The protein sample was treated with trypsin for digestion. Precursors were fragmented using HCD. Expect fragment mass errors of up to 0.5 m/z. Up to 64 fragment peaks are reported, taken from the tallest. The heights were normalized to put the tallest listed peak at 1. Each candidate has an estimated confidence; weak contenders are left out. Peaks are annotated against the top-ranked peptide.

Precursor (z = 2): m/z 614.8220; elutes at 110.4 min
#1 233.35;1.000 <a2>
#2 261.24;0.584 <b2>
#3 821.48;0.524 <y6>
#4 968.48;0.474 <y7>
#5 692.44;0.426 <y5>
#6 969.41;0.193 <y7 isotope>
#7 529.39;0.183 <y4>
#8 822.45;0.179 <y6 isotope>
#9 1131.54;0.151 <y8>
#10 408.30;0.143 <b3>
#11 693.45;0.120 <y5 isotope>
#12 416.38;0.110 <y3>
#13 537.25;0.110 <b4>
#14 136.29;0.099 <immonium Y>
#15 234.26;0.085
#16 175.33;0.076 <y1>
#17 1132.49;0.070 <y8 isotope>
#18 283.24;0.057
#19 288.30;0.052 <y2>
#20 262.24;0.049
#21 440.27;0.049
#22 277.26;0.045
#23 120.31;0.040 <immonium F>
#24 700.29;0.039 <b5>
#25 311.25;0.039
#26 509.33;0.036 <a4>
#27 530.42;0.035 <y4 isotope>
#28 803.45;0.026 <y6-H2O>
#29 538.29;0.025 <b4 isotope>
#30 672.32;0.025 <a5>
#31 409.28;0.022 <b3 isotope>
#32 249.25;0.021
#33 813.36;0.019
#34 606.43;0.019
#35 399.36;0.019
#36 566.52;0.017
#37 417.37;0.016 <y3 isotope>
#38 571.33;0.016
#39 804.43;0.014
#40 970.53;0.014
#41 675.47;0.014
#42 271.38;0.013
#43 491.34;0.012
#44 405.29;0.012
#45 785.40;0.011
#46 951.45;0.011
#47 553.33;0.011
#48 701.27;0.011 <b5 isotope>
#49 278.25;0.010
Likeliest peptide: PYFEYLQIR (high)
PTMs: none; Calculated mass: 1227.6288 Da; Matched intensity: 90%; Cleavages seen: 8 of 8; Protein: Ankyrin repeat domain-containing protein 11 (Ankrd11, E9Q4F7); Position in protein: 2417-2425; Taxon: Mus musculus